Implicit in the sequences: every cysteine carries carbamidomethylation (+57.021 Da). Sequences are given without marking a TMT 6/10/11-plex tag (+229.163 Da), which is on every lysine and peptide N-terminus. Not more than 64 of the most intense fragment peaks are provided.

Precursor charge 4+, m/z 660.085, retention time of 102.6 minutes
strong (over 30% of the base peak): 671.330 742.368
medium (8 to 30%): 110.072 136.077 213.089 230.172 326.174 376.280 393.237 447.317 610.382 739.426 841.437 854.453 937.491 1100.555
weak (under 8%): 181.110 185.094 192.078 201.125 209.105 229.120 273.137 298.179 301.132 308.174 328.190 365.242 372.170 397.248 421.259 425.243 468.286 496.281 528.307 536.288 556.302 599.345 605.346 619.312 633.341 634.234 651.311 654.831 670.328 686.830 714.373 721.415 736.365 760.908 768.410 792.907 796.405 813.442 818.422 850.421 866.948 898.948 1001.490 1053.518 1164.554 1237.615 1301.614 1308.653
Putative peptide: YYDAVPDIVAHYM[+15.9949]DEYAK
Conf.: confident, 99%
Alternative assignments: none
Mods: oxidation on M13; Intensity explained: 95%; From protein: Pyruvate:ferredoxin oxidoreductase (Dhaf_0054, B8FY18); Residues: 234-251; Organism: Desulfitobacterium hafniense; Neutral mass: 2636.311 Da; Order taken from the database: none
Annotation: immonium H = 110.072; immonium Y = 136.077; internal AH-CO = 181.110; internal PD-CO = 185.094; internal DI-CO = 201.125; internal AH = 209.105; internal PD = 213.089; internal DI = 229.120; cleaved tag = 230.172; internal HY-CO = 273.137; internal HY = 301.132; internal VAH = 308.174; internal PDI = 326.174; internal DIV = 328.190; a1 = 365.242; internal AHY = 372.170; y1 = 376.280; b1 = 393.237; internal IVAH = 421.259; internal VPDI = 425.243; y2 = 447.317; internal PDIVA = 496.281; a2 = 528.307; b2 = 556.302; y3 = 610.382; y8-CH4SO^2+ = 619.312; internal PDIVAH = 633.341; y8^2+ = 651.311; y9-CH4SO^2+ = 654.831; b3 = 671.330; y9^2+ = 686.830; a4 = 714.373; y4-H2O = 721.415; y10^2+ = 736.365; y4 = 739.426; b4 = 742.368; y11-CH4SO^2+ = 760.908; y11^2+ = 792.907; a5 = 813.442; y12-CH4SO^2+ = 818.422; b5 = 841.437; y12^2+ = 850.421; y5 = 854.453; y13-CH4SO^2+ = 866.948; y13^2+ = 898.948; y6-CH4SO = 937.491; y6 = 1001.490; b7 = 1053.518; y7-CH4SO = 1100.555; y7 = 1164.554; y8-CH4SO = 1237.615; y8 = 1301.614; y9-CH4SO = 1308.653

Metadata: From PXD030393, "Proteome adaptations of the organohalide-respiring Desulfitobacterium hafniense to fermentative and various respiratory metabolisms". The analysed material came from Desulfitobacterium hafniense DCB-2. Sample details: strain: DCB-2; material: cells; extract: OFF-Gel peptide fraction; fraction: 01. Digestion of the proteins employed trypsin. Spectra from Orbitrap Fusion Lumos, fragmentation method HCD.